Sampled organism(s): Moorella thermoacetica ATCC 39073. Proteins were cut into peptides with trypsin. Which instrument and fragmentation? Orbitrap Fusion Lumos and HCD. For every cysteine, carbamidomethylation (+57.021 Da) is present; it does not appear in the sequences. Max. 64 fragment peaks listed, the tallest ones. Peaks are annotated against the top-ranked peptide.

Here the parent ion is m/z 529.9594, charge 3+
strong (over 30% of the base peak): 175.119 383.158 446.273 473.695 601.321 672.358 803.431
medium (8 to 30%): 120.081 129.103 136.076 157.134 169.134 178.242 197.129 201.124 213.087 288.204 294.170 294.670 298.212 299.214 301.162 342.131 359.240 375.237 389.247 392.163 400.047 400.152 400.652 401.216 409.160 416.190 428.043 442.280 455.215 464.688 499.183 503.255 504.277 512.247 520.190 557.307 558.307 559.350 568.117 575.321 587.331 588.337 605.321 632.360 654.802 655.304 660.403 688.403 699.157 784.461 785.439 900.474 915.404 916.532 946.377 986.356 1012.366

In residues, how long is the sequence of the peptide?
Residue count: 14.

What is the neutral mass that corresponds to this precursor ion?
1586.856 Da, i.e. (m/z − 1.00728) × 3.

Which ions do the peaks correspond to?
389.247: y3; 601.321: y5; 301.162: y5++; 672.358: y6; 785.439: y7; 900.474: y8; 504.277: b4; 575.321: b5; 688.403: b6; 803.431: b7; 916.532: b8; 129.103: y1-H2O; 557.307: b5-H2O; 342.131: internal-PDE; 455.215: internal-PDEL; 120.081: immonium F

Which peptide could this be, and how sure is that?
KIFDAIDIAPDELK (prob. 99%)

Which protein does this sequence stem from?
4Fe-4S ferredoxin-type domain-containing protein (Moth_1633, Q2RI04), residues 148 to 161 (other genes whose proteins hold it: 1).

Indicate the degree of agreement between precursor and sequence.
The calculated m/z comes out at 529.9591, for an error of +0.5 ppm.

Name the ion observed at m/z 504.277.
Peak at m/z 504.277, assigned b4: the first 4 residues (KIFD), charge 1+.